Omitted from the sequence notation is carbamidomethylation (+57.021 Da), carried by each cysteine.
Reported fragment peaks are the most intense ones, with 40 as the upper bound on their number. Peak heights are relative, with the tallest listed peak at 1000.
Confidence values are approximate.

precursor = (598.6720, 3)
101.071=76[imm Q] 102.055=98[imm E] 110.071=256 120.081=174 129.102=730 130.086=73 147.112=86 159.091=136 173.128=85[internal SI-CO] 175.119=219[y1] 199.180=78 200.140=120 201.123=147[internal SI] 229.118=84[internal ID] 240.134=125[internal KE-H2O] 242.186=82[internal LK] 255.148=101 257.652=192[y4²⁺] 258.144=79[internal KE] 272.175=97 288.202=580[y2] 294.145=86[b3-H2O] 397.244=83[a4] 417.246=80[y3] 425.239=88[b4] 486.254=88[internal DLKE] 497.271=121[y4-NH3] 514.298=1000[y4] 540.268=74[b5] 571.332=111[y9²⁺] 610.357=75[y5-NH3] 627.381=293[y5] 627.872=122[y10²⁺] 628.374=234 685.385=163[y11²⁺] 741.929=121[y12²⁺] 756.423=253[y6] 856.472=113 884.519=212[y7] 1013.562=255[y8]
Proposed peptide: (pyro)-QSIIDLKEKEIPELR - 99%
Molecular formula: C80H136N20O26
Precursor error: +0.4 ppm
Share of listed intensity explained: 69%
Bonds covered: 12 of 14
Protein match: DNA repair protein RAD50 (RAD50, Q92878)
Location: 737-751
Taxon: Homo sapiens

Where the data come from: Sample species: Homo sapiens. Experimental condition: material: fibroblast cells; treatment: interleukin 1-beta; extract: nuclear protein fraction; method: data-dependent LC-MS/MS, Q Exactive, label-free. The peptides result from digestion with trypsin. Acquired with HCD fragmentation.